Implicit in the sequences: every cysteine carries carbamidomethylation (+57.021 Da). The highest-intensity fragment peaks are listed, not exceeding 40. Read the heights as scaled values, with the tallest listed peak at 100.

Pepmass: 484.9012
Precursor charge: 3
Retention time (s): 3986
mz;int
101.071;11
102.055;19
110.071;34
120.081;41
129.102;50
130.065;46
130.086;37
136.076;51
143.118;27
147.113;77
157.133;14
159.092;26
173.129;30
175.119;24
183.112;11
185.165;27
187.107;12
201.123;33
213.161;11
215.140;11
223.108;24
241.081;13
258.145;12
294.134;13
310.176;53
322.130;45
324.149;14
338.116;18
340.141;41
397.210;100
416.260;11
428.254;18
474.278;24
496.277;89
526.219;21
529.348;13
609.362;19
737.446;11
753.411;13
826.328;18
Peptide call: W(ox)HWSSGSLVSYK (confidence 0.60) or WHW(ox)SSGSLVSYK (confidence 0.10)
The fragments leave the site open.
Observed mass: 1451.682 Da
Marked peaks (top candidate):
397.210,y3+
496.277,y4+
147.113,y1+
310.176,y2+
136.076,imm(Y)
129.102,y1-H2O+
322.130,b2-H2O+
340.141,b2+
130.086,y1-NH3+
110.071,imm(H)
201.123,int(SL)
173.129,int(SL-CO)
185.165,int(LV-CO)
159.092,imm(W)
526.219,b3+
609.362,y5+
826.328,b7-H2O+
753.411,y7+
187.107,int(VS)
258.145,int(GSL)
213.161,int(LV)
183.112,int(SL-H2O)

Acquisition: The study covers Homo sapiens and Mus musculus. Sample conditions: material: pancreatic islets. Digest: trypsin. Acquisition: HCD on Q Exactive.